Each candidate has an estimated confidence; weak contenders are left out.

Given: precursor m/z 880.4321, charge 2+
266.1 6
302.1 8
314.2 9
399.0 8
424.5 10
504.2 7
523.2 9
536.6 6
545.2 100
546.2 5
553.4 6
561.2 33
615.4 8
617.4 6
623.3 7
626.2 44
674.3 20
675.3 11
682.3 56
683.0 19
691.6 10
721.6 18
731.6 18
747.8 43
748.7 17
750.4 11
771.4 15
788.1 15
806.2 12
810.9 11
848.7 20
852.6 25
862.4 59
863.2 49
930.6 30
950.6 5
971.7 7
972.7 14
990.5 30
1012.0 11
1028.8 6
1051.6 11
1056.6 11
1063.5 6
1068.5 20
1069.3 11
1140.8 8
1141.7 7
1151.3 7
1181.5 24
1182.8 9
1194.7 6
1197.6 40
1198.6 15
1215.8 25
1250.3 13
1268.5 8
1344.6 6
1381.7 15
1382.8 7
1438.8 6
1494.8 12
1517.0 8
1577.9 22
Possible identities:
* GADPGM(+15.99)PEPTVLSLLW(+3.99)G (moderate, 70%)
* GADP(+15.99)GMPEPTVLSLLW(+3.99)G (very weak, 20%)
The fragments leave the site open.
Organism: Homo sapiens; Observed mass: 1758.850 Da
Interpreted peaks, assuming the first:
266.1 6 y2
302.1 8 none
314.2 9 none
399.0 8 none
424.5 10 none
504.2 7 none
523.2 9 none
536.6 6 none
545.2 100 b6
546.2 5 b6 13C
553.4 6 none
561.2 33 none
615.4 8 none
617.4 6 none
623.3 7 none
626.2 44 none
674.3 20 none
675.3 11 none
682.3 56 none
683.0 19 none
691.6 10 none
721.6 18 none
731.6 18 none
747.8 43 none
748.7 17 none
750.4 11 none
771.4 15 b8
788.1 15 none
806.2 12 none
810.9 11 none
848.7 20 none
852.6 25 none
862.4 59 none
863.2 49 none
930.6 30 none
950.6 5 none
971.7 7 y9-H2O
972.7 14 none
990.5 30 none
1012.0 11 none
1028.8 6 none
1051.6 11 none
1056.6 11 none
1063.5 6 none
1068.5 20 b11
1069.3 11 b11 13C
1140.8 8 none
1141.7 7 none
1151.3 7 none
1181.5 24 b12
1182.8 9 none
1194.7 6 none
1197.6 40 none
1198.6 15 none
1215.8 25 y11
1250.3 13 none
1268.5 8 b13
1344.6 6 y12-H2O
1381.7 15 b14
1382.8 7 b14 13C
1438.8 6 none
1494.8 12 b15
1517.0 8 y14
1577.9 22 none

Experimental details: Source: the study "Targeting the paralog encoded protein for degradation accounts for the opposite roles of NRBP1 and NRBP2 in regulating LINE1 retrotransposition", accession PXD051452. The material is from Homo sapiens. The sample: strain: MCF-7; material: cells; extract: immunoprecipitate, in-gel trypsin digest. The protein sample was treated with trypsin for digestion. The fragment scans are low resolution (about ±0.5 m/z).